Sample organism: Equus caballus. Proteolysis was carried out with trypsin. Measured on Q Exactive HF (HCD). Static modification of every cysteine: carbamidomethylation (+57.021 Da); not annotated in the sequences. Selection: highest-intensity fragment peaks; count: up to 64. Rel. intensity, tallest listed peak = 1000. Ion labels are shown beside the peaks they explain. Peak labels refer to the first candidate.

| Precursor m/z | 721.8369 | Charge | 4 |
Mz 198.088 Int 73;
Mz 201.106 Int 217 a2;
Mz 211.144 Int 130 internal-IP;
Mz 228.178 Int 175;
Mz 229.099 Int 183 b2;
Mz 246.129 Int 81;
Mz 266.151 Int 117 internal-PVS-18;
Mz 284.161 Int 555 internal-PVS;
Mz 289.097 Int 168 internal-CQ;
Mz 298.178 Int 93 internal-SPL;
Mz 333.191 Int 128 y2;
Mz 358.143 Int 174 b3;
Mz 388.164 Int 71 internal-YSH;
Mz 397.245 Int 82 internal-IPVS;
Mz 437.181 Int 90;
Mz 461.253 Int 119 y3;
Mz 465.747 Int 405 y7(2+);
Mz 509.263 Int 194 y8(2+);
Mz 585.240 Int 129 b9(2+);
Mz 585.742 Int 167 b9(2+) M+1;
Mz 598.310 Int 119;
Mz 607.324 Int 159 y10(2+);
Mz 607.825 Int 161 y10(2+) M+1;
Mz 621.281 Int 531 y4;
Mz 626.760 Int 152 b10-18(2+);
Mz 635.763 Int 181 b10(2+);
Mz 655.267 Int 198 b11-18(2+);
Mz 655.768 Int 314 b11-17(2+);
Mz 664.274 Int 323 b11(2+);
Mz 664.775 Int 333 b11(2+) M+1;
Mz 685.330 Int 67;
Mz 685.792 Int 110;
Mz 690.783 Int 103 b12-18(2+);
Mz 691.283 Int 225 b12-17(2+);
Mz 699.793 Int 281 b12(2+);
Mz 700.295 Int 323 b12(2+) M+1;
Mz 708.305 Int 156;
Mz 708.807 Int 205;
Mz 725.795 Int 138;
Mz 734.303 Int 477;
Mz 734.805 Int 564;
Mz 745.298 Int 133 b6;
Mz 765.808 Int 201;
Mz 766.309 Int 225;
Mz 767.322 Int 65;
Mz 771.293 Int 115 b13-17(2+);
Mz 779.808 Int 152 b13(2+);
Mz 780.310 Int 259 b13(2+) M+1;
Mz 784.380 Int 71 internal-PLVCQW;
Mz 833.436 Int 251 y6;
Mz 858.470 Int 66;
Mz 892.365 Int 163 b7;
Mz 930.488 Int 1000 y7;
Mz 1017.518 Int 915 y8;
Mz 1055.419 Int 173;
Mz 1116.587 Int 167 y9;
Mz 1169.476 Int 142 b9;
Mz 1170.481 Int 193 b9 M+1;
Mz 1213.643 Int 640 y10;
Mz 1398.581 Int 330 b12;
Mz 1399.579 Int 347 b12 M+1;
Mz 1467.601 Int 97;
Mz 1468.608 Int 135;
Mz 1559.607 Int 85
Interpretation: PMEYSHFYNTGACIPVSPLVCQWK [firm, 99%]
Modified residues: only the fixed ones; Elemental formula: C131H190N32O36S3; Calculated mass: 2883.3183 Da; From protein: Metalloproteinase inhibitor 2 (A0A3Q2H3B8); Measured neutral mass: 2883.318 Da; Stretches of unproven order: P1-M2, Y4-H6, Y8-N9, L19-V20, W23-K24